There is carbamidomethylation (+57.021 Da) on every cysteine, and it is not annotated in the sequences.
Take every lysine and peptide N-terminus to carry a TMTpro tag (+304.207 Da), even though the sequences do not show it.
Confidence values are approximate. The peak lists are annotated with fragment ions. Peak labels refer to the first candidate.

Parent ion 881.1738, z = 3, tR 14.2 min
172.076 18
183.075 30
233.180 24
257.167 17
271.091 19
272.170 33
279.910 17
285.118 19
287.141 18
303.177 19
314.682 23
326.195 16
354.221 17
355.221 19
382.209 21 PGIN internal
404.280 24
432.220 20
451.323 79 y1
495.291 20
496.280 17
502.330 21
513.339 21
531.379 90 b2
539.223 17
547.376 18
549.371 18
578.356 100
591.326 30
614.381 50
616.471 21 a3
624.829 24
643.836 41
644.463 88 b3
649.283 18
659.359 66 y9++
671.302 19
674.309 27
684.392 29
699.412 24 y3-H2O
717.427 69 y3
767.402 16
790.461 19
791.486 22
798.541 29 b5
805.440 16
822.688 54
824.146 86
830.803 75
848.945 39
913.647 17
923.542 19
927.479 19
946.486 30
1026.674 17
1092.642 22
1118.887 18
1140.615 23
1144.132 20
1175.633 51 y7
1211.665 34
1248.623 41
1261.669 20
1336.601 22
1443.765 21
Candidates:
1. ILIPGINEAVAAVTEEEHK - likely, 65%
Precursor neutral mass: 2640.500 Da

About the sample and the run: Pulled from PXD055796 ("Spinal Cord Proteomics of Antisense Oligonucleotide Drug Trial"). Sample source (organism): Homo sapiens. Sample conditions: run type: fraction series; material: spinal cord tissue; extract: high-pH reversed-phase peptide fraction; fraction: 05. The protease used was trypsin. Tandem mass spectra were obtained on Orbitrap Astral by means of HCD fragmentation.